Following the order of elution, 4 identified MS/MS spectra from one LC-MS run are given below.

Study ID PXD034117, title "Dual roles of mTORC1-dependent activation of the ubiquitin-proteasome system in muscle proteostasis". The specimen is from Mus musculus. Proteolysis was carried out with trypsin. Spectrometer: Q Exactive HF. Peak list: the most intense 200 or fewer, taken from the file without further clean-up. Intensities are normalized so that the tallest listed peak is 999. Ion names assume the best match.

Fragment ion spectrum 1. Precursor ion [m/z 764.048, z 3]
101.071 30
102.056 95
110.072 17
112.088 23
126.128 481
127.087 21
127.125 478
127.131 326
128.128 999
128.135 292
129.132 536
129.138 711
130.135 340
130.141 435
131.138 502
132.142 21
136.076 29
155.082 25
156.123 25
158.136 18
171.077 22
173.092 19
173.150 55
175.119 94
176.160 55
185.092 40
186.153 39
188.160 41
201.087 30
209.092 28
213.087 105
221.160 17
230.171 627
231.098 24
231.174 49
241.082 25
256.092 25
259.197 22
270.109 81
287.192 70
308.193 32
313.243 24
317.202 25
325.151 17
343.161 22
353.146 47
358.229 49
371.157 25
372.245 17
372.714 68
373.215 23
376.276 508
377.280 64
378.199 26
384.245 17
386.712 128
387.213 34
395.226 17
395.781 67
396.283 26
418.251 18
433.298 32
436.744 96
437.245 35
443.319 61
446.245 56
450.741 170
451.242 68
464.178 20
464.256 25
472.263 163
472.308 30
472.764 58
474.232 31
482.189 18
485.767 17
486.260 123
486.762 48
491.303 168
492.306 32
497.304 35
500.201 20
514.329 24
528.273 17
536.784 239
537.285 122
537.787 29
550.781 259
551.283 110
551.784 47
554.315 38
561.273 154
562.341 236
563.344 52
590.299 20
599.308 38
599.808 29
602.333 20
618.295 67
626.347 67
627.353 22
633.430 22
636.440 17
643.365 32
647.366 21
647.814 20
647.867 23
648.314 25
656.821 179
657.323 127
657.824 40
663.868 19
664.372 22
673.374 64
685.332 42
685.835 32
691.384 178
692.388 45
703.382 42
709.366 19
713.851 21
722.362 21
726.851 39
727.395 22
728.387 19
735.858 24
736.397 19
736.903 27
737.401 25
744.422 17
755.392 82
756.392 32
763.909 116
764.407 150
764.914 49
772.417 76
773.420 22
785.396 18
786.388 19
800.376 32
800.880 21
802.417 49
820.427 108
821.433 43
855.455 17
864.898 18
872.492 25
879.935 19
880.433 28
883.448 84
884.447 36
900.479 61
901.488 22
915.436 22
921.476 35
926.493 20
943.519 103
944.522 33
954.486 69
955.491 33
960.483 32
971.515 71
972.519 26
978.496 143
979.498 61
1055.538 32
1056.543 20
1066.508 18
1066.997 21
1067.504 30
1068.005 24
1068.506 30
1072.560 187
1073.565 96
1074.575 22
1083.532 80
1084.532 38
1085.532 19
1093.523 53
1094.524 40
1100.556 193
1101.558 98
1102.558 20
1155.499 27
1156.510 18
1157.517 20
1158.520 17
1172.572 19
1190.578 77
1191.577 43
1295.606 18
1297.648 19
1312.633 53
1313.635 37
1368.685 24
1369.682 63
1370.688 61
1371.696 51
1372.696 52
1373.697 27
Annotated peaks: 376.276 is y1 +K[TMT6plex], 491.303 is y2 +D, 562.341 is y3 +A, 691.384 is y4 +E, 820.427 is y5 +E, 921.476 is y6 +T, 978.496 is y7 +G, 1093.523 is y8 +D, 1190.578 is y9 +P, 358.229 is b1 +[TMT6plex]-Q, 514.329 is b2 +R, 772.417 is b4 +EE, 386.712 is b4^2+, 900.479 is b5 +Q, 450.741 is b5^2+, 971.515 is b6 +A, 486.260 is b6^2+, 1100.556 is b7 +E, 550.781 is b7^2+, 599.308 is b8^2+ +P, 1312.633 is b9 +D, 656.821 is b9^2+, 685.332 is b10^2+ +G, 735.858 is b11^2+ +T, 800.376 is b12^2+ +E, 864.898 is b13^2+ +E, 673.374 is y4-18, 802.417 is y5-18, 960.483 is y7-18, 1172.572 is y9-18, 497.304 is b2-17, 626.347 is b3-17, 755.392 is b4-17, 378.199 is b4-17^2+, 883.448 is b5-17, 954.486 is b6-17, 1083.532 is b7-17, 590.299 is b8-18^2+, 1295.606 is b9-17, 647.814 is b9-18^2+, 648.314 is b9-17^2+, 726.851 is b11-18^2+, 744.422 is a4, 943.519 is a6, 1072.560 is a7, 173.092 is internal AE-28, 185.092 is internal PD-28, 201.087 is internal AE, 213.087 is internal PD, 231.098 is internal TE, 270.109 is internal PDG, 371.157 is internal PDGT, 500.201 is internal PDGTE, 101.071 is immonium Q, 102.056 is immonium E, 112.088 is immonium R-17, 230.171 is cleaved tag, 126.128 is tag reporter, 127.125 is tag reporter, 127.131 is tag reporter, 128.128 is tag reporter, 128.135 is tag reporter, 129.132 is tag reporter, 129.138 is tag reporter, 130.135 is tag reporter, 130.141 is tag reporter, 131.138 is tag reporter, 132.142 is tag reporter isotope, 231.174 is cleaved tag isotope, 377.280 is y1 isotope, 387.213 is b4^2+ isotope, 451.242 is b5^2+ isotope, 486.762 is b6^2+ isotope, 492.306 is y2 isotope, 551.283 is b7^2+ isotope, 551.784 is b7^2+ 2nd isotope, 563.344 is y3 isotope, 599.808 is b8^2+ isotope, 627.353 is b3-17 isotope, 657.323 is b9^2+ isotope, 657.824 is b9^2+ 2nd isotope, 685.835 is b10^2+ isotope, 692.388 is y4 isotope, 756.392 is b4-17 isotope, 773.420 is b4 isotope, 800.880 is b12^2+ isotope, 821.433 is y5 isotope, 884.447 is b5-17 isotope, 901.488 is b5 isotope, 944.522 is a6 isotope, 955.491 is b6-17 isotope, 972.519 is b6 isotope, 979.498 is y7 isotope, 1073.565 is a7 isotope, 1074.575 is a7 2nd isotope, 1084.532 is b7-17 isotope, 1085.532 is b7-17 2nd isotope, 1094.524 is y8 isotope, 1101.558 is b7 isotope, 1102.558 is b7 2nd isotope, 1191.577 is y9 isotope, 1313.635 is b9 isotope
Rank 1: [TMT6plex]-QREEQAEPDGTEEADK[TMT6plex] (99%)

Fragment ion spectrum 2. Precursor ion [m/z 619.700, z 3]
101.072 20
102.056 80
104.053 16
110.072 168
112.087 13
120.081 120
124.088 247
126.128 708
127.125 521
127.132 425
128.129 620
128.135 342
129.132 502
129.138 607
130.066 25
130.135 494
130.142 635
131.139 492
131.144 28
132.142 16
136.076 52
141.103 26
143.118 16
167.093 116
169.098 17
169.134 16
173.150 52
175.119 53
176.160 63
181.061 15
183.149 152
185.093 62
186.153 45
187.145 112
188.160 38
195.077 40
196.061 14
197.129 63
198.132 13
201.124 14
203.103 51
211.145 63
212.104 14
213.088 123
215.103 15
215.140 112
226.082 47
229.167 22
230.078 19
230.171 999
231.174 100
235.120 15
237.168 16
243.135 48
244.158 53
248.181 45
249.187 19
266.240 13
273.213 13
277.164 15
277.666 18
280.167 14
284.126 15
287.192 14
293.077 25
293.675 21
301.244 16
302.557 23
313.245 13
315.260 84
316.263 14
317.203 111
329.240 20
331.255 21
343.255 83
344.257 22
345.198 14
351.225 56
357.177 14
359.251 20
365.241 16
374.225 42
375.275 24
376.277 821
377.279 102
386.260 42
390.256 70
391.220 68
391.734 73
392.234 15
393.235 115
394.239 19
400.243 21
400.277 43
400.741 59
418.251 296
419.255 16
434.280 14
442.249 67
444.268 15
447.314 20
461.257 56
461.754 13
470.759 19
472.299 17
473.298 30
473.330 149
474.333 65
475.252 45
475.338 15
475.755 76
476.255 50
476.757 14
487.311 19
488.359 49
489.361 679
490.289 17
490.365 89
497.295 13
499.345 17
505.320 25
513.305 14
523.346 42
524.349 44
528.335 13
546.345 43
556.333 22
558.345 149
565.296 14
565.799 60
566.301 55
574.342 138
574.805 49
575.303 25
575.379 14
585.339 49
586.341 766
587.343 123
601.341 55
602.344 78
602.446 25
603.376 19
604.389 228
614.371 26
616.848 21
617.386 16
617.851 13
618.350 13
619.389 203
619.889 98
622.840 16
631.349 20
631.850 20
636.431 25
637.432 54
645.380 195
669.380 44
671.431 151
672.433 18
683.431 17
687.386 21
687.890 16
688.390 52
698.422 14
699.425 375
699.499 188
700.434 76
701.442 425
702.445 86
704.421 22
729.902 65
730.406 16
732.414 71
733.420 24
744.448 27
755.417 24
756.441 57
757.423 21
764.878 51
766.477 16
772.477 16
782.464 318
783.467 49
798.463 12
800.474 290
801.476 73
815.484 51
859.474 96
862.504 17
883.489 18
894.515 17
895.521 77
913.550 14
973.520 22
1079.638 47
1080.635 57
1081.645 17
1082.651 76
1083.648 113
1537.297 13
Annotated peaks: 376.277 is y1 +K[TMT6plex], 489.361 is y2 +I, 604.389 is y3 +D, 701.442 is y4 +P, 351.225 is y4^2+, 815.484 is y5 +N, 317.203 is b1 +[TMT6plex]-S, 418.251 is b2 +T, 586.341 is b4 +PA, 699.425 is b5 +I, 800.474 is b6 +T, 913.550 is b7 +L, 359.251 is y1-17, 683.431 is y4-18, 798.463 is y5-17, 400.243 is b2-18, 497.295 is b3-18, 782.464 is b6-18, 390.256 is a2, 487.311 is a3, 558.345 is a4, 671.431 is a5, 772.477 is a6, 141.103 is internal PA-28, 169.098 is internal PA, 185.093 is internal PD-28, 187.145 is internal IT-28, 197.129 is internal IT-18, 212.104 is internal NP, 213.088 is internal PD, 215.140 is internal IT, 243.135 is internal LE, 357.177 is internal LEN, 102.056 is immonium E, 230.171 is cleaved tag, 126.128 is tag reporter, 127.125 is tag reporter, 127.132 is tag reporter, 128.129 is tag reporter, 128.135 is tag reporter, 129.132 is tag reporter, 129.138 is tag reporter, 130.135 is tag reporter, 130.142 is tag reporter, 131.139 is tag reporter, 131.144 is tag reporter, 132.142 is tag reporter isotope, 198.132 is internal IT-18 isotope, 231.174 is cleaved tag isotope, 377.279 is y1 isotope, 419.255 is b2 isotope, 490.365 is y2 isotope, 587.343 is b4 isotope, 672.433 is a5 isotope, 700.434 is b5 isotope, 702.445 is y4 isotope, 783.467 is b6-18 isotope, 801.476 is b6 isotope
Rank 1: [TMT6plex]-STPAITLENPDIK[TMT6plex] (99%)

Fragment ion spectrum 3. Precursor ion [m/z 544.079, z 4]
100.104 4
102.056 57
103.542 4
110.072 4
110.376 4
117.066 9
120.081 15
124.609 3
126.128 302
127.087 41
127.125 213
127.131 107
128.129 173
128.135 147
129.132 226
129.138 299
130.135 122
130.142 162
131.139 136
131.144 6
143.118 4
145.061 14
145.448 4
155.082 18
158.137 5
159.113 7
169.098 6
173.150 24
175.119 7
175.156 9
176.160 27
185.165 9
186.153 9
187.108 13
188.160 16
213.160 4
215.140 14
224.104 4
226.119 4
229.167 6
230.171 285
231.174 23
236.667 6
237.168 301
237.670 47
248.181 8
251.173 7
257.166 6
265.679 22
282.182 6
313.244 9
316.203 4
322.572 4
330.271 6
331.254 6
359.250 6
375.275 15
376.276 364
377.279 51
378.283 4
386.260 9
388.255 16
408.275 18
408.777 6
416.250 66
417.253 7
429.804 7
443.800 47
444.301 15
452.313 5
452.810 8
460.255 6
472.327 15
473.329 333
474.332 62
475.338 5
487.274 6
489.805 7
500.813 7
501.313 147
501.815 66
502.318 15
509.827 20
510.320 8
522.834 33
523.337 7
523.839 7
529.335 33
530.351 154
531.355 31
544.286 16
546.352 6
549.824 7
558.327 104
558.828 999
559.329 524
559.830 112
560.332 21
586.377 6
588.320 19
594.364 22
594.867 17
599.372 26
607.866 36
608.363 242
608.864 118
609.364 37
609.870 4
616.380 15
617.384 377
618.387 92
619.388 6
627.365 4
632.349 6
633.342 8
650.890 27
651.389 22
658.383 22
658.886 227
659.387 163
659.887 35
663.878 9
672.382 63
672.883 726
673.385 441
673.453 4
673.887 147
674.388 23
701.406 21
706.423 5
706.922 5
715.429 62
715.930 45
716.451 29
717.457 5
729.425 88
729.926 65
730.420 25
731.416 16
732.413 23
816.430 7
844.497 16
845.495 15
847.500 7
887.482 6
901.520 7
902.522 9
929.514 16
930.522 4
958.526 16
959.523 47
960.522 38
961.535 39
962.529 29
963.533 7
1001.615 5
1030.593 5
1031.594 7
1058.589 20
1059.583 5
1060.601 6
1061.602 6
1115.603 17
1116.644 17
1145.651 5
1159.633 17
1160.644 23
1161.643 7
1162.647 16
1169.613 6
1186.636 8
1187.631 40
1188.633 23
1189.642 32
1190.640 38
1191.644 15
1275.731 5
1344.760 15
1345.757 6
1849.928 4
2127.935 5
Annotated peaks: 376.276 is y1 +K[TMT6plex], 473.329 is y2 +P, 237.168 is y2^2+, 530.351 is y3 +G, 265.679 is y3^2+, 617.384 is y4 +S, 716.451 is y5 +V, 416.250 is b1 +[TMT6plex]-W, 529.335 is b2 +L, 443.800 is b3^2+ +K[TMT6plex], 1001.615 is b4 +D, 501.313 is b4^2+, 1116.644 is b5 +D, 558.828 is b5^2+, 608.363 is b6^2+ +V, 1344.760 is b7 +E, 672.883 is b7^2+, 729.425 is b8^2+ +L, 359.250 is y1-17, 257.166 is y3-17^2+, 599.372 is y4-18, 549.824 is b5-18^2+, 663.878 is b7-18^2+, 388.255 is a1, 117.066 is internal SG-28, 127.087 is internal GP-28, 145.061 is internal SG, 155.082 is internal GP, 159.113 is internal VS-28, 169.098 is internal VS-18, 185.165 is internal LV-28, 187.108 is internal VS, 213.160 is internal LV, 586.377 is internal LK[TMT6plex]D, 588.320 is internal K[TMT6plex]DD, 701.406 is internal LK[TMT6plex]DD, 102.056 is immonium E, 230.171 is cleaved tag, 126.128 is tag reporter, 127.125 is tag reporter, 127.131 is tag reporter, 128.129 is tag reporter, 128.135 is tag reporter, 129.132 is tag reporter, 129.138 is tag reporter, 130.135 is tag reporter, 130.142 is tag reporter, 131.139 is tag reporter, 131.144 is tag reporter, 231.174 is cleaved tag isotope, 237.670 is y2^2+ isotope, 377.279 is y1 isotope, 378.283 is y1 2nd isotope, 417.253 is b1 isotope, 444.301 is b3^2+ isotope, 474.332 is y2 isotope, 475.338 is y2 2nd isotope, 501.815 is b4^2+ isotope, 502.318 is b4^2+ 2nd isotope, 531.355 is y3 isotope, 559.329 is b5^2+ isotope, 559.830 is b5^2+ 2nd isotope, 560.332 is b5^2+ 3rd isotope, 608.864 is b6^2+ isotope, 609.364 is b6^2+ 2nd isotope, 609.870 is b6^2+ 3rd isotope, 618.387 is y4 isotope, 619.388 is y4 2nd isotope, 673.385 is b7^2+ isotope, 673.887 is b7^2+ 2nd isotope, 674.388 is b7^2+ 3rd isotope, 717.457 is y5 isotope, 729.926 is b8^2+ isotope, 1345.757 is b7 isotope
Rank 1: [TMT6plex]-WLK[TMT6plex]DDVELVSGPK[TMT6plex] (99%)

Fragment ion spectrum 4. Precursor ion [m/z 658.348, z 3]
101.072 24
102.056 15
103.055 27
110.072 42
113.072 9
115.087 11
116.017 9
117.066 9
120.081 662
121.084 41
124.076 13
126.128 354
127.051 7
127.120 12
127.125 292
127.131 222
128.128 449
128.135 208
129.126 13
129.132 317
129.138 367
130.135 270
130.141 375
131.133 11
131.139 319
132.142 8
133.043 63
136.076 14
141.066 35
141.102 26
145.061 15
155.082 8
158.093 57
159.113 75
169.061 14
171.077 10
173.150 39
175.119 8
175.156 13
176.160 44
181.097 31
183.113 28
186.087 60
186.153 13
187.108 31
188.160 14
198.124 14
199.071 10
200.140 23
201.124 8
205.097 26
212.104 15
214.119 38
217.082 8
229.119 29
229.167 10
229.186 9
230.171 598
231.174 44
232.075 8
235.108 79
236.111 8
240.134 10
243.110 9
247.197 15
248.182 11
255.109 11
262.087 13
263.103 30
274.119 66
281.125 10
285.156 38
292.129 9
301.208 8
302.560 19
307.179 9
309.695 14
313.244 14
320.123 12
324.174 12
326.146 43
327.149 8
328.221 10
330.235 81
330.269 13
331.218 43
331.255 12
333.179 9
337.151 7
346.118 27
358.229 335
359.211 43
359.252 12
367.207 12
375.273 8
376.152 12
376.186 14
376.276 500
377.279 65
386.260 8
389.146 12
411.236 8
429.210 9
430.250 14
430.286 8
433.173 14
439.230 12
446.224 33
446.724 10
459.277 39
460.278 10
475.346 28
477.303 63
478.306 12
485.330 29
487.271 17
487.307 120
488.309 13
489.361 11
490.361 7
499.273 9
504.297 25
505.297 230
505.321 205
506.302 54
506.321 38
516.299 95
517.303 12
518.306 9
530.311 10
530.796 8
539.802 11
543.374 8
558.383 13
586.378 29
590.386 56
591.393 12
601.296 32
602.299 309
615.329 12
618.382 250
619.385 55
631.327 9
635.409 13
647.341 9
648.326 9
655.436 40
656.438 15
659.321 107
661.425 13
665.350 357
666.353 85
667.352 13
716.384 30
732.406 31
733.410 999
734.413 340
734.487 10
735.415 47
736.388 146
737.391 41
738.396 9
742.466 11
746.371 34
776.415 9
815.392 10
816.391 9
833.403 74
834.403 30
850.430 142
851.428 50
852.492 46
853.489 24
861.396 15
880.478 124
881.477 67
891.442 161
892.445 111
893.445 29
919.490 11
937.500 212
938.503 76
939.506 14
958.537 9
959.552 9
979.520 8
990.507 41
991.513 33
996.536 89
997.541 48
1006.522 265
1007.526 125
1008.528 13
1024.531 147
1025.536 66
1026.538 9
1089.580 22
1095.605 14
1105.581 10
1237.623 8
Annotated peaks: 376.276 is y1 +K[TMT6plex], 505.321 is y2 +E, 665.350 is y3 +C[Carbamidomethyl], 333.179 is y3^2+, 736.388 is y4 +A, 850.430 is y5 +N, 358.229 is b1 +[TMT6plex]-Q, 505.297 is b2 +F, 618.382 is b3 +L, 733.410 is b4 +D, 880.478 is b5 +F, 937.500 is b6 +G, 1024.531 is b7 +S, 359.252 is y1-17, 487.307 is y2-18, 647.341 is y3-18, 648.326 is y3-17, 324.174 is y3-18^2+, 833.403 is y5-17, 716.384 is b4-17, 919.490 is b6-18, 1006.522 is b7-18, 1105.581 is b8-18, 330.235 is a1, 477.303 is a2, 590.386 is a3, 996.536 is a7, 117.066 is internal GS-28, 127.051 is internal GS-18, 145.061 is internal GS, 158.093 is internal NA-28, 159.113 is internal SV-28, 186.087 is internal NA, 187.108 is internal SV, 201.124 is internal LD-28, 205.097 is internal FG, 214.119 is internal VN, 229.119 is internal LD, 232.075 is internal AC[Carbamidomethyl], 235.108 is internal DF-28, 263.103 is internal DF, 274.119 is internal FGS-18, 285.156 is internal VNA, 292.129 is internal FGS, 320.123 is internal DFG, 346.118 is internal NAC[Carbamidomethyl], 376.186 is internal FLD, 101.072 is immonium Q, 102.056 is immonium E, 120.081 is immonium F, 133.043 is immonium C(cam), 230.171 is cleaved tag, 126.128 is tag reporter, 127.120 is tag reporter, 127.125 is tag reporter, 127.131 is tag reporter, 128.128 is tag reporter, 128.135 is tag reporter, 129.126 is tag reporter, 129.132 is tag reporter, 129.138 is tag reporter, 130.135 is tag reporter, 130.141 is tag reporter, 131.133 is tag reporter, 131.139 is tag reporter, 121.084 is immonium F isotope, 132.142 is tag reporter isotope, 231.174 is cleaved tag isotope, 236.111 is internal DF-28 isotope, 377.279 is y1 isotope, 478.306 is a2 isotope, 488.309 is y2-18 isotope, 506.302 is b2 isotope, 506.321 is y2 isotope, 591.393 is a3 isotope, 619.385 is b3 isotope, 666.353 is y3 isotope, 667.352 is y3 2nd isotope, 734.413 is b4 isotope, 735.415 is b4 2nd isotope, 737.391 is y4 isotope, 738.396 is y4 2nd isotope, 834.403 is y5-17 isotope, 851.428 is y5 isotope, 881.477 is b5 isotope, 938.503 is b6 isotope, 939.506 is b6 2nd isotope, 997.541 is a7 isotope, 1007.526 is b7-18 isotope, 1008.528 is b7-18 2nd isotope, 1025.536 is b7 isotope, 1026.538 is b7 2nd isotope
Rank 1: [TMT6plex]-QFLDFGSVNAC[Carbamidomethyl]EK[TMT6plex] (99%)